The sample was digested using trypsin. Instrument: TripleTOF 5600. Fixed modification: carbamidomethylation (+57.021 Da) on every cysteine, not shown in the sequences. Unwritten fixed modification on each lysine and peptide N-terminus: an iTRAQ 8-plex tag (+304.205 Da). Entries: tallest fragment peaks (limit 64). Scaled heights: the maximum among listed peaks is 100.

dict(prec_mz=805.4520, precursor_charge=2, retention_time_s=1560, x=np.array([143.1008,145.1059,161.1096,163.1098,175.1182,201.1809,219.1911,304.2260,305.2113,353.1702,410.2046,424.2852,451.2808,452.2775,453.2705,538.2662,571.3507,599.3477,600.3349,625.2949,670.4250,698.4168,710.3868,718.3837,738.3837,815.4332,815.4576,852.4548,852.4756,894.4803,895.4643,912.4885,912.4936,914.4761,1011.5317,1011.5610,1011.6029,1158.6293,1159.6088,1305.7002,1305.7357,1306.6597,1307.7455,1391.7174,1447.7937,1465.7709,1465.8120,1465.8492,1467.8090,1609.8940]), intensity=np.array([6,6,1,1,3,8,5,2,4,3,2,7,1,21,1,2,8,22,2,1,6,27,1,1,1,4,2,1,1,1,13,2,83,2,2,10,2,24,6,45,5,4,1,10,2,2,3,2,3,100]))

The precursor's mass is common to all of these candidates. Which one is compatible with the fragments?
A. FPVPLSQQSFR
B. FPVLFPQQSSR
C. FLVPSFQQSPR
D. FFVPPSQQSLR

(D)
Matched b and y ions: 3 for A, 3 for B, 3 for C and 9 for D.

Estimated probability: 0.99
Peaks accounted for: y1 = 175.12, tag ion = 305.21, int. PPSQ = 410.20, a1 = 424.29, b1 = 452.28, a2 = 571.35, b2 = 599.35, int. PPSQQS = 625.29, a3 = 670.43, b3 = 698.42, y6 = 718.38, y7 = 815.43, y8-H2O = 894.48, y8-NH3 = 895.46, y8 = 912.49, y9 = 1011.56, y10 = 1158.63, prec = 1609.89